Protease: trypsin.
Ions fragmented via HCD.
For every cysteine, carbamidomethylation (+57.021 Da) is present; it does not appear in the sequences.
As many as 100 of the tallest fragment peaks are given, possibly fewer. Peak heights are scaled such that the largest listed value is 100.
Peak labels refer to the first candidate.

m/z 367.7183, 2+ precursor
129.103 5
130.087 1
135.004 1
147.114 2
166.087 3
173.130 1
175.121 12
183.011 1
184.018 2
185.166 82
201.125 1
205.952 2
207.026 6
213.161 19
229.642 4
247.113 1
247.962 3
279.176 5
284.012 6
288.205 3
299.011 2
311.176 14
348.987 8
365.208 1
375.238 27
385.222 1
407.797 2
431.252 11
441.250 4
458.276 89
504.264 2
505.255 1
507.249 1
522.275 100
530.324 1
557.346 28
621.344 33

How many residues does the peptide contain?
The peptide has 6 residues.

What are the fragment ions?
173.130 = int(SI-CO), 175.121 = y1, 185.166 = a2, 201.125 = int(SI), 213.161 = b2, 247.113 = int(VM[+15.9949]), 279.176 = y5-CH4SO²⁺, 288.205 = y2, 311.176 = y5²⁺, 375.238 = y3, 458.276 = y4-CH4SO, 504.264 = y4-H2O, 522.275 = y4, 557.346 = y5-CH4SO, 621.344 = y5

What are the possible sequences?
LVM[+15.9949]SIR (prob. 0.99)

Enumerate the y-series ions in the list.
y1, y2, y3, y4 and y5.

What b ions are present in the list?
b2.

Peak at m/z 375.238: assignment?
For m/z 375.238, the assignment is y3: the last 3 residues (SIR), charge 1+.